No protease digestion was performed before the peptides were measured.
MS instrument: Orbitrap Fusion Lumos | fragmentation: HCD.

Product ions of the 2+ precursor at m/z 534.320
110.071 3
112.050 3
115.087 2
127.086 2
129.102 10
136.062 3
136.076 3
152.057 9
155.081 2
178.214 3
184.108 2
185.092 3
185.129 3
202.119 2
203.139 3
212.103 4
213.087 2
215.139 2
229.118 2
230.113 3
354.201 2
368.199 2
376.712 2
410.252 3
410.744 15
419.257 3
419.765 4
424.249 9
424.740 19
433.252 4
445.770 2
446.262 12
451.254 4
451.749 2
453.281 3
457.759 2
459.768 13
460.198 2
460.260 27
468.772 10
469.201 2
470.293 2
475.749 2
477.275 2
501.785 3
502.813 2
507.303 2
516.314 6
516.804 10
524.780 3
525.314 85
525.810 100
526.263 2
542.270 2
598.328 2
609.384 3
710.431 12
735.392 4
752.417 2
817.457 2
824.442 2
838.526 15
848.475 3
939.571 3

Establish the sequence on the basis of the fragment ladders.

The 2+ precursor at m/z 534.320 corresponds to a neutral mass of 1066.625 Da.

y ladder as read from the C-terminus, with water plus a proton (19.018) as the base:
y2 203.139: +184.121 = a gap that could be A + L/I
y4 453.281: +250.142 = a gap that could be H + L/I
y5 609.384: +156.103 = R
y6 710.431: +101.047 = T
y7 838.526: +128.095 = K
y8 939.571: +101.045 = T
The last y ion falls 128.06 short of MH+, which corresponds to Q

b series, N-terminal end first, starting from the mass of a proton (1.007):
b2 230.113: +229.106 = a gap that could be Q + T
b 752.417: +522.304 = a gap, left open
Subtracting water and the last b ion from MH+: 297.21 = a gap, left open

Between the cleavages of b 752.417 and y 453.281, by the precursor mass: 137.06 = H
Between the cleavages of b 752.417 and y 203.139, by the precursor mass: 113.08 = L/I

Partial sequence: QTKTRHL[gap 184.121]. L stands for leucine or isoleucine, which have the same mass.

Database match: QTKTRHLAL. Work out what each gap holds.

The gap of 184.121 is AL, calculated 184.121.
Total: 1066.625 Da calculated, 1066.625 Da from the precursor.

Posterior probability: 0.99
Identified fragments:
203.14,y2
453.28,y4
609.38,y5
710.43,y6
838.53,y7
419.77,y7^2+
939.57,y8
470.29,y8^2+
230.11,b2
752.42,b6
376.71,b6^2+
433.25,b7^2+
468.77,b8^2+
185.13,y2-18
212.10,b2-18
213.09,b2-17
598.33,b5-17
735.39,b6-17
368.20,b6-17^2+
848.48,b7-17
424.25,b7-18^2+
424.74,b7-17^2+
459.77,b8-18^2+
460.26,b8-17^2+
202.12,a2
525.31,p-18^2+
525.81,p-17^2+
110.07,immonium H